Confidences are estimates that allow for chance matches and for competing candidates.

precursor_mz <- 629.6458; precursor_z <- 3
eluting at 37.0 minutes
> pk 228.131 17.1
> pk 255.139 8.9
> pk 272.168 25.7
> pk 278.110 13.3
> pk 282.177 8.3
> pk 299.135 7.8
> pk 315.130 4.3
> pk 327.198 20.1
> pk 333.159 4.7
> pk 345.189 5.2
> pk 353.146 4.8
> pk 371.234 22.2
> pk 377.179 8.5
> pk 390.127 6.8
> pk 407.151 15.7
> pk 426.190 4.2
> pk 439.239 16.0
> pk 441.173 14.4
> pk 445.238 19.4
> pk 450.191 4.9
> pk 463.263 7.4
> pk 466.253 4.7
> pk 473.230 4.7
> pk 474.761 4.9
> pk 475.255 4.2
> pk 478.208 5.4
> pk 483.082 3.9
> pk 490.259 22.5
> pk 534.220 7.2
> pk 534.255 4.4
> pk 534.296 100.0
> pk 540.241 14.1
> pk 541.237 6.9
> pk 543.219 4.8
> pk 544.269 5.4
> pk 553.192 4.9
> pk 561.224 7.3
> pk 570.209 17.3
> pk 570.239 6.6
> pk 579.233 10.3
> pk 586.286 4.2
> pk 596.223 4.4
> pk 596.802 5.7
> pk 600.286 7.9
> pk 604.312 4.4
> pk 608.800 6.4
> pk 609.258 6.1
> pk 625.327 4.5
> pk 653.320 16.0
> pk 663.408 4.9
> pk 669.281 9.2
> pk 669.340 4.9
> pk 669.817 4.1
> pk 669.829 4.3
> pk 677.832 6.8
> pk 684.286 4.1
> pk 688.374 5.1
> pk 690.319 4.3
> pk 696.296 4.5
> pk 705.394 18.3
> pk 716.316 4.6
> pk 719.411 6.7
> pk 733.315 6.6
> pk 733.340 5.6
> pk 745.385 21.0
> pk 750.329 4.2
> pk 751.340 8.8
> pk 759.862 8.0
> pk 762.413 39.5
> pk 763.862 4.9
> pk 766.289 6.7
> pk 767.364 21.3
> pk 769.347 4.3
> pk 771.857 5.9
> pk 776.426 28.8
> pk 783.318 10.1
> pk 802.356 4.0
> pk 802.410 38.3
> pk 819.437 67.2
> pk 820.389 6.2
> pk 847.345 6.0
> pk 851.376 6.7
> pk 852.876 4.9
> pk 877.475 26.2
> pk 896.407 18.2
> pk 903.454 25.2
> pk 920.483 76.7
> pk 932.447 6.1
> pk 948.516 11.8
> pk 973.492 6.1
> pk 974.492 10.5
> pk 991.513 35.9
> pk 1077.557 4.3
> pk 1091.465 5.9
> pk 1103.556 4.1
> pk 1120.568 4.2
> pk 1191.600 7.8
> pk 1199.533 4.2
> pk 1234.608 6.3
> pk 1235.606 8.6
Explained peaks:
228.131	b2
255.139	y2-NH3
272.168	y2
278.110	YN internal
327.198	b3
371.234	y3
377.179	NVY internal
407.151	YNE internal
441.173	YYN internal
473.230	b4-NH3
490.259	b4
534.296	y4
540.241	NVYY internal
570.209	YYNE internal
608.800	y11-H2O(2+)
625.327	a5
653.320	b5
688.374	y5-NH3
705.394	y5
745.385	y6-NH3
750.329	b13-NH3(2+)
762.413	y6
767.364	b6
771.857	y13-H2O(2+)
802.410	y7-NH3
819.437	y7
896.407	b7
903.454	y8-NH3
920.483	y8
974.492	y9-NH3
991.513	y9
1120.568	y10
1234.608	y11
1235.606	y11 M+1
Top hit: INVYYNEATGGK[Carbamyl]YVPR (high)
Modified residues: carbamylation on K12
Theoretical neutral mass: 1885.9323 Da
Intensity explained: 62%
Cleavages seen: 13 of 15
Stretches of unproven order: I1-N2, P15-R16

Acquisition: Sample details: organism: Macaca fascicularis; material: sperm. Digestion enzyme: trypsin. The mass spectrometer was timsTOF Pro.